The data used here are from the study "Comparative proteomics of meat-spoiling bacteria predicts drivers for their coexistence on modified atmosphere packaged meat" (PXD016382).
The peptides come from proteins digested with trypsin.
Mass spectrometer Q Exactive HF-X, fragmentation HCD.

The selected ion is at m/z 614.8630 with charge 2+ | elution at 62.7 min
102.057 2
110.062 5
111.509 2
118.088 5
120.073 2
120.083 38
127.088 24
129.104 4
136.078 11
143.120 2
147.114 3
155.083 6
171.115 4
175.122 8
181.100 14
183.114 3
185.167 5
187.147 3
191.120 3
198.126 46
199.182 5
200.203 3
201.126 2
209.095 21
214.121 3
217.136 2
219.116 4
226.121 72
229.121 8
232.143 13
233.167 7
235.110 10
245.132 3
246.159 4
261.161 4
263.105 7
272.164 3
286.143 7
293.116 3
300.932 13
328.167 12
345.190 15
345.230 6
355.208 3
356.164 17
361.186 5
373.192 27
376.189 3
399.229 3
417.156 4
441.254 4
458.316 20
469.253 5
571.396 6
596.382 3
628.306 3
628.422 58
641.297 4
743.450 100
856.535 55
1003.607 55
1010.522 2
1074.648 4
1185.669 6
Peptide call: [+26.0157]-QAFIDGILLGR (80%)
Fragment ions:
120.08 → imm(F)
127.09 → a1
143.12 → internal GI-CO
155.08 → b1
171.12 → internal GI
175.12 → y1
191.12 → internal AF-CO
198.13 → a2
201.13 → internal ID-CO
209.10 → b2-NH3
219.12 → internal AF
226.12 → b2
229.12 → internal ID
232.14 → y2
233.17 → internal FI-CO
261.16 → internal FI
286.14 → internal IDG
345.23 → y3
356.16 → b3-NH3
373.19 → b3
376.19 → internal FID
399.23 → internal IDGI
458.32 → y4
469.25 → b4-NH3
571.40 → y5
628.42 → y6
641.30 → b6-NH3
743.45 → y7
856.54 → y8
1003.61 → y9
1074.65 → y10